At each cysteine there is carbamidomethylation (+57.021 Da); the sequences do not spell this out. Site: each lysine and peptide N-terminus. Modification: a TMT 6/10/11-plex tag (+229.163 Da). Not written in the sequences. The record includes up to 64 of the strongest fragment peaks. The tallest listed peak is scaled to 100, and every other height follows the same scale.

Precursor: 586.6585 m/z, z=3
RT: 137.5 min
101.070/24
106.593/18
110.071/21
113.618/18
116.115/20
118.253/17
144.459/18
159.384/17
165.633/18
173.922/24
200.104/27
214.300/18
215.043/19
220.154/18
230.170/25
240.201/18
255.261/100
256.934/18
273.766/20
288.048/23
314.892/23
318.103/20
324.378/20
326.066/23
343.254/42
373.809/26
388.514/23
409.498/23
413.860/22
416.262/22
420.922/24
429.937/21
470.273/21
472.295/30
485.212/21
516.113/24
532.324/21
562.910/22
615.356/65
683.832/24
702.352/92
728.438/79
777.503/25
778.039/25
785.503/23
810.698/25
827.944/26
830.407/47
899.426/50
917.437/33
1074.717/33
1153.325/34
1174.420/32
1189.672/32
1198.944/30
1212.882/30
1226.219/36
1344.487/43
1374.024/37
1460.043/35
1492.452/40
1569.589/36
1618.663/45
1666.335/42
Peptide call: LEDDQSLIAQLQR
Confidence: confident
Modified residues: only the fixed ones
Chemical formula: C72[13C]4H129N20[15N]O26
Calculated mass: 1756.9522 Da
Mass error: +0.8 ppm
Share of listed intensity explained: 26%
Observed mass: 1756.954 Da
Residues whose order the peaks leave open: A9-Q10, L11-R13
Marked peaks:
Imm-Q: 101.070
intact tag: 230.170
b1: 343.254
y3: 416.262
b2: 472.295
y5: 615.356
b4: 702.352
y6: 728.438
b5: 830.407
b6-18: 899.426
b6: 917.437

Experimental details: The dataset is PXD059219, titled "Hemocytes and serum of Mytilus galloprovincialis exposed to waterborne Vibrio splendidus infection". Sample species: Mytilus galloprovincialis. For digestion, trypsin was used. MS instrument: LTQ Orbitrap Elite.